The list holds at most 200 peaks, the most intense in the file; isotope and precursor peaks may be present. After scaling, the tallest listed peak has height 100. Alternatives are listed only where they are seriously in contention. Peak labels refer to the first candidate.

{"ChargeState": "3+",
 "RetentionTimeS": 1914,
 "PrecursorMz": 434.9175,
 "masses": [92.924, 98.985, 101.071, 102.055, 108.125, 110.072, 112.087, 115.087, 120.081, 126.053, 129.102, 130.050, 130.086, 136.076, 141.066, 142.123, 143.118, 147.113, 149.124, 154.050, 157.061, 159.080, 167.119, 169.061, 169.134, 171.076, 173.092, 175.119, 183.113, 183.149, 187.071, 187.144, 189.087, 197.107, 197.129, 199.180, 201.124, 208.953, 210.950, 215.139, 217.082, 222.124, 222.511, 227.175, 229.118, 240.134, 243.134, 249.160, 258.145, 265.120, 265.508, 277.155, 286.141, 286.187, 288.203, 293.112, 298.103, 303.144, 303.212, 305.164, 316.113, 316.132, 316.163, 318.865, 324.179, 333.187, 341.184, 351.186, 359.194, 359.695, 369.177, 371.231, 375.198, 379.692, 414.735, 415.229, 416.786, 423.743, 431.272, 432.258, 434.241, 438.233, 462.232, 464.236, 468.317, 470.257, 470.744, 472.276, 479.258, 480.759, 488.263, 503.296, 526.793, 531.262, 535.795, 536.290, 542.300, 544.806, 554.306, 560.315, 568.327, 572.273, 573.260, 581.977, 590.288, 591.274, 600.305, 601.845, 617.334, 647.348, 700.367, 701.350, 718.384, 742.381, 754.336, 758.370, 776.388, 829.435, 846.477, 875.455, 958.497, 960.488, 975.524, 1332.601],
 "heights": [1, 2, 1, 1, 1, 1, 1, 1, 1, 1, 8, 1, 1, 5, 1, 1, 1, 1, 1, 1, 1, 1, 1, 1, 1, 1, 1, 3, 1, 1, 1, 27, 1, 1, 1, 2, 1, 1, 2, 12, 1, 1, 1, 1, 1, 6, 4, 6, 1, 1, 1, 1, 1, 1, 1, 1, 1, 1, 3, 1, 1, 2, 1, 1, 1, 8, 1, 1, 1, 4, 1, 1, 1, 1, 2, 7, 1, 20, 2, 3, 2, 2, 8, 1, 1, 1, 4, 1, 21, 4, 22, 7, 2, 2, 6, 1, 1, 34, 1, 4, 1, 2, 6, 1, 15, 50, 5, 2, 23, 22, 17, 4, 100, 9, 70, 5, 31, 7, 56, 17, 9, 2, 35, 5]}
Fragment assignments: y1 at 147.113; y2 at 303.212; y3 at 432.258; y4 at 503.296; y5 at 617.334; y6 at 718.384; y6++ at 359.695; y7 at 846.477; y7++ at 423.743; y8 at 975.524; y8++ at 488.263; y9++ at 544.806; b2 at 215.139; y1-H2O at 129.102; y1-NH3 at 130.086; y2-NH3 at 286.187; y3-NH3 at 415.229; y5-NH3 at 600.305; y6-H2O at 700.367; y6-NH3 at 701.350; y6-NH3++ at 351.186; y7-H2O++ at 414.735; y8-NH3 at 958.497; y8-H2O++ at 479.258; y9-H2O++ at 535.795; y9-NH3++ at 536.290; b2-H2O at 197.129; b5-NH3 at 568.327; a2 at 187.144; int LI-CO at 199.180; int LI at 227.175; int EK-H2O at 240.134; int IE at 243.134; int EK at 258.145; int EKT-H2O at 341.184; int EKT at 359.194; int IEK at 371.231; int IEKT at 472.276; immonium E at 102.055; immonium R-NH3 at 112.087
Peptide candidates:
#1 TLIEKTNAERK (prob. 99%)
Modified residues: none
Formula: C55H99N17O19
Calculated monoisotopic mass: 1301.7303 Da
Protein match: Clusterin (Clu, Q06890)

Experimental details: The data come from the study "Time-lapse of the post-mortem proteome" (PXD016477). Sample origin: Mus musculus. enzyme=trypsin. Instrument | Q Exactive.